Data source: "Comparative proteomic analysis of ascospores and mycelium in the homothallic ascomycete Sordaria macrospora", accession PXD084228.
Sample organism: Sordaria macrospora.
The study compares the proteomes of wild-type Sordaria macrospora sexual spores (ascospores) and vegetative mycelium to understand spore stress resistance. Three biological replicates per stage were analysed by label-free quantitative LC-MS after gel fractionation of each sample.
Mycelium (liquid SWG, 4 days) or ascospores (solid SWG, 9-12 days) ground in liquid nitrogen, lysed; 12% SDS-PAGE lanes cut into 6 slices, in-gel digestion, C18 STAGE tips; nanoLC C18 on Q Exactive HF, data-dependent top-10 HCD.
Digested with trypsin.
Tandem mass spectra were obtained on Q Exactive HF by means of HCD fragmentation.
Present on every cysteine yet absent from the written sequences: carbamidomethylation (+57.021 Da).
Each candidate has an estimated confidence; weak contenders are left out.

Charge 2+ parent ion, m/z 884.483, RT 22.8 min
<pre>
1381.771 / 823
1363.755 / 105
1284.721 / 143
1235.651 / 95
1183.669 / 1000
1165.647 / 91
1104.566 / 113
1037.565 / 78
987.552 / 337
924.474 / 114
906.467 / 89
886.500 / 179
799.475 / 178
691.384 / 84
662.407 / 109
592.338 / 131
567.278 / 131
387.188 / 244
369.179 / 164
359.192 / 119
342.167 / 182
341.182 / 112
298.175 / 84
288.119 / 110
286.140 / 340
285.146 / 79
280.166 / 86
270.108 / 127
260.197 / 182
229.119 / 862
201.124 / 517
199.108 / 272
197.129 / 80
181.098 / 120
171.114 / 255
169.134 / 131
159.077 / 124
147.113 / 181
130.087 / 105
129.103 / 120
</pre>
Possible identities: {"VEGTPTPVTSHTTSIIK": "99%"}
PTMs: none; Formula: C77H130N20O27; Calculated mass: 1766.9414 Da; Share of listed intensity explained: 89%; Protein's organism: Sordaria macrospora; Measured neutral mass: 1766.951 Da
Fragment assignments:
147.11	y1 +K
260.20	y2 +I
662.41	y6
799.48	y7 +H
886.50	y8 +S
987.55	y9 +T
1183.67	y11 +PV
592.34	y11 2+
1284.72	y12 +T
1381.77	y13 +P
691.38	y13 2+
229.12	b2 +VE
286.14	b3 +G
387.19	b4 +T
129.10	y1-H2O
130.09	y1-NH3
1363.76	y13-H2O
369.18	b4-H2O
567.28	b6-H2O
201.12	a2
359.19	a4
159.08	int. GT
169.13	int. PV-CO
171.11	int. TP-CO
181.10	int. TP-H2O
197.13	int. PV
199.11	int. TP
270.11	int. EGT-H2O
280.17	int. TPV-H2O
288.12	int. EGT
298.18	int. TPV